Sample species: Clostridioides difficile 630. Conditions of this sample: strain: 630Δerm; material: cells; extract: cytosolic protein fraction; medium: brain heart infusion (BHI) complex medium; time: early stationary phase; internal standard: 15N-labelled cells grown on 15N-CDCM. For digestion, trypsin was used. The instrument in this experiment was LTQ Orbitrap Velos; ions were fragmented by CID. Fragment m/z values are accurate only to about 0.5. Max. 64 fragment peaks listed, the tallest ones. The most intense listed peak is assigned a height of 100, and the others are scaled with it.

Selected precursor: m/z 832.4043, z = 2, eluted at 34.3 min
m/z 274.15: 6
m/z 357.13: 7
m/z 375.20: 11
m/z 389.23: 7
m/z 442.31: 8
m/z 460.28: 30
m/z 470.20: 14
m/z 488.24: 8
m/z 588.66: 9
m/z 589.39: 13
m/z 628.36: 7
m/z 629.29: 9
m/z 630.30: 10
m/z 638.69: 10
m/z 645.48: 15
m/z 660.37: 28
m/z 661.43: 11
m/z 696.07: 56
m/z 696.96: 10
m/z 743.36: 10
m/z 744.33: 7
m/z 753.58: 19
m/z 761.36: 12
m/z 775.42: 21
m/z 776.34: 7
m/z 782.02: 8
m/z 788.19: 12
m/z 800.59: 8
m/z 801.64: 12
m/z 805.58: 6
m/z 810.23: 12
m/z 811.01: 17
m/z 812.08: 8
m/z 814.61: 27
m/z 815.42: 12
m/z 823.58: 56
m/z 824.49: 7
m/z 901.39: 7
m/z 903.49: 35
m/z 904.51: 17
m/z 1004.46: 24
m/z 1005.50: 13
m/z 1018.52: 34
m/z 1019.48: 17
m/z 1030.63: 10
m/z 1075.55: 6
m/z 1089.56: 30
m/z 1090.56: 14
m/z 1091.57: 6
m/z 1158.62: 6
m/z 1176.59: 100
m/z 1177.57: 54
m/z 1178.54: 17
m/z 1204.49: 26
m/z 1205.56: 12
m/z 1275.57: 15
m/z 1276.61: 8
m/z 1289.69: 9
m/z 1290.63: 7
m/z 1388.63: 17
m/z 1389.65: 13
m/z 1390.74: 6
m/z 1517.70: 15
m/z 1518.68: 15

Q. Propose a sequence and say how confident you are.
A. TGDTISADKDAEALEK 99%

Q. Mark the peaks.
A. b3 (274.15), b4-H2O (357.13), b4 (375.20), y3 (389.23), y4-H2O (442.31), y4 (460.28), b5-H2O (470.20), b5 (488.24), y5 (589.39), b7-H2O (628.36), b7-NH3 or b13-H2O^2 (629.29), y12^2 (645.48), y6 (660.37), y6 13C (661.43), y13^2 (696.07), b8-H2O (743.36), y14^2 (753.58), b8 (761.36), y7 (775.42), y7 13C (776.34), y15^2 (782.02), precursor-H2O^2 (823.58), y8 (903.49), y8 13C (904.51), b10 (1004.46), b10 13C (1005.50), y9 (1018.52), y9 13C (1019.48), b11 (1075.55), y10 (1089.56), y10 13C (1090.56), y11-H2O (1158.62), y11 (1176.59), y11 13C (1177.57), b12 (1204.49), b12 13C (1205.56), b13 (1275.57), b13 13C (1276.61), y12 (1289.69), y12 13C (1290.63), b14 (1388.63), b14 13C (1389.65), b15 (1517.70), b15 13C (1518.68)

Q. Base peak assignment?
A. That's y11 at m/z 1176.59, in other words the last 11 residues (SADKDAEALEK), charge 1+.

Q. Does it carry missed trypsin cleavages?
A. Count: 1. Location: after K9.

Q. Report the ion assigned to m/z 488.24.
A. At m/z 488.24: b5, corresponding to the first 5 residues (TGDTI), charge 1+.